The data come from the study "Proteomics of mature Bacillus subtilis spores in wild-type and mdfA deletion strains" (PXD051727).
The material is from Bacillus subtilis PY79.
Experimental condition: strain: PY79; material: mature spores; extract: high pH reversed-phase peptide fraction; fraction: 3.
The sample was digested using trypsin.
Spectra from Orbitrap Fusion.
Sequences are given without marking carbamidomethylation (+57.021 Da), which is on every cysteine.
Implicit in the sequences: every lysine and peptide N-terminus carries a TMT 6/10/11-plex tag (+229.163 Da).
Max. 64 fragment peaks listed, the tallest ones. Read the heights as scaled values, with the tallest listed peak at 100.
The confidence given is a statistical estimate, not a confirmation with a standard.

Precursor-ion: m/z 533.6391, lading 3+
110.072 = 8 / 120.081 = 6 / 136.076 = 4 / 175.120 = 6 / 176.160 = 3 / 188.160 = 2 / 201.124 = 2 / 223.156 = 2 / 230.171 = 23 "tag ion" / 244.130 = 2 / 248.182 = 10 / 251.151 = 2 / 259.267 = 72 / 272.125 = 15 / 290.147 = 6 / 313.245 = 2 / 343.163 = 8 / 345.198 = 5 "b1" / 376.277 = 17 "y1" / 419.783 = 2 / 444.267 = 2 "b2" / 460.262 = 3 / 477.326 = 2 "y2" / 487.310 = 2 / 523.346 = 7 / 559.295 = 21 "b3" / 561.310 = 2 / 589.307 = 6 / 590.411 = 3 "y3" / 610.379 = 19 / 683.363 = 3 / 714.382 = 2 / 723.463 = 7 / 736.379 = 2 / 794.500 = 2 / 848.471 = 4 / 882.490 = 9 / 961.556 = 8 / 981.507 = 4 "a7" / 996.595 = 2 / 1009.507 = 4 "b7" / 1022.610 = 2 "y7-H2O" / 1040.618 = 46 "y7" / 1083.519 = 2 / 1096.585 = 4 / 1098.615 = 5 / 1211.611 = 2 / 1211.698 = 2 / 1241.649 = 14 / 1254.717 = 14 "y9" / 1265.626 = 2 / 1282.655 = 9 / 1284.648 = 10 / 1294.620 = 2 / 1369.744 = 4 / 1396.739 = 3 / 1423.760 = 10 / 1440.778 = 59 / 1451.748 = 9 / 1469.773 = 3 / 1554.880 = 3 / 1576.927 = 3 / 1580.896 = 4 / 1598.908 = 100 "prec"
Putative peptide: DVDLSVELTK with a sodium ion in place of a proton (+21.982 Da) (unlocalised)
Probability correct: 0.90
Could also be: -
Source protein: Inosine-5'-monophosphate dehydrogenase (guaB, P21879)
Taxon: Bacillus subtilis